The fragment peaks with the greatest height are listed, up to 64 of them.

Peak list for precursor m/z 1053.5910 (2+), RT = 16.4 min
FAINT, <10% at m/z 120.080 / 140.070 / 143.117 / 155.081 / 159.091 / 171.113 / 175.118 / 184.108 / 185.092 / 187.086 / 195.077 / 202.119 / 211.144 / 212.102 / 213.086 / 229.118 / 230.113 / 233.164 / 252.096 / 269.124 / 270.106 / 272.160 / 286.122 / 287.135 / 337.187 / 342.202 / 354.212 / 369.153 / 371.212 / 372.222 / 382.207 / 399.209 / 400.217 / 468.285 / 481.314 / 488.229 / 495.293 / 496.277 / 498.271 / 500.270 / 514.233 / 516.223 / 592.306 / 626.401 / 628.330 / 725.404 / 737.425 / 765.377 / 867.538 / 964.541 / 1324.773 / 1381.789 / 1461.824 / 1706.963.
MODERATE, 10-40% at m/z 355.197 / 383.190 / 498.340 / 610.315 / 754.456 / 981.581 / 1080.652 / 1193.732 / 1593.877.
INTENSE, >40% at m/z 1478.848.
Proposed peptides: {"QTGLLDPGMLVNIQQPLIR": "99%"}
Monoisotopic mass: 2105.1667 Da; Backbone bonds with an ion: 15 of 18; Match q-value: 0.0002
Peak annotations:
143.117 → internal-GL-CO
155.081 → internal-PG
171.113 → internal-GL
175.118 → y1
202.119 → a2
211.144 → internal-PL
212.102 → b2-H2O
213.086 → b2-NH3
229.118 → internal-LD
230.113 → b2
269.124 → b3-H2O
270.106 → b3-NH3
272.160 → internal-TGL
286.122 → internal-PGM
287.135 → b3
342.202 → internal-LLD
372.222 → a4
382.207 → b4-H2O
383.190 → b4-NH3
400.217 → b4
481.314 → y4-NH3
495.293 → b5-H2O
496.277 → b5-NH3
498.271 → internal-PGMLV
498.340 → y4
610.315 → b6-H2O
626.401 → y5
628.330 → b6
737.425 → y6-NH3
754.456 → y6
765.377 → b8-NH3
867.538 → y7
981.581 → y8
1080.652 → y9
1193.732 → y10
1324.773 → y11
1381.789 → y12
1461.824 → y13-NH3
1478.848 → y13
1593.877 → y14
1706.963 → y15

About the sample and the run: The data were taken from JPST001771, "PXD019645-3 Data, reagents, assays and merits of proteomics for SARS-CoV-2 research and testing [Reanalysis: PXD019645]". Sample details: material: cells. Proteins were digested with trypsin. Measurements were performed with Orbitrap Fusion Lumos as the instrument.